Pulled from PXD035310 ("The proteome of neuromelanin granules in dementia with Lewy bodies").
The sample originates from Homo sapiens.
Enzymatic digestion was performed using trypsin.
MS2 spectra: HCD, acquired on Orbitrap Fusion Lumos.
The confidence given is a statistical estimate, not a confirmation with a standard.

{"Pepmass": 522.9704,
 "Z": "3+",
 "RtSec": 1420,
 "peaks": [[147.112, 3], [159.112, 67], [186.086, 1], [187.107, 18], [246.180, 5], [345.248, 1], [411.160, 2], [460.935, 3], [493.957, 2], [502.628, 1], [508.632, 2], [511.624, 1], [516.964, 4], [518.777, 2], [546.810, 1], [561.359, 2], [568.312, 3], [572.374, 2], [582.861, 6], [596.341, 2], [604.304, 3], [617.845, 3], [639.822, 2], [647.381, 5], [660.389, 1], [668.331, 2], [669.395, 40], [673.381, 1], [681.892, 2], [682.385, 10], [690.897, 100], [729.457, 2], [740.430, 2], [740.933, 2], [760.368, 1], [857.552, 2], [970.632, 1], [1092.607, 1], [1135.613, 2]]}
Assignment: SVSEGHLKR[+0.9840]NIVVK, probability 55% / SVSEGHLKRN[+0.9840]IVVK, probability 35%
Protein match: Glial fibrillary acidic protein (GFAP, P14136); Location: 398-411; Organism: Homo sapiens; Measured neutral mass: 1565.889 Da
Fragment matches (best match): 147.11 is y1, 246.18 is y2, 345.25 is y3, 572.37 is y5, 729.46 is y6, 857.55 is y7, 970.63 is y8, 582.86 is y10++, 647.38 is y11++, 690.90 is y12++, 460.94 is y12+++, 740.43 is y13++, 493.96 is y13+++, 187.11 is b2, 681.89 is y12-H2O++, 682.39 is y12-NH3++, 159.11 is a2, 516.96 is precursor-H2O+++, 411.16 is int. SEGH, 740.93 is y13++ 13C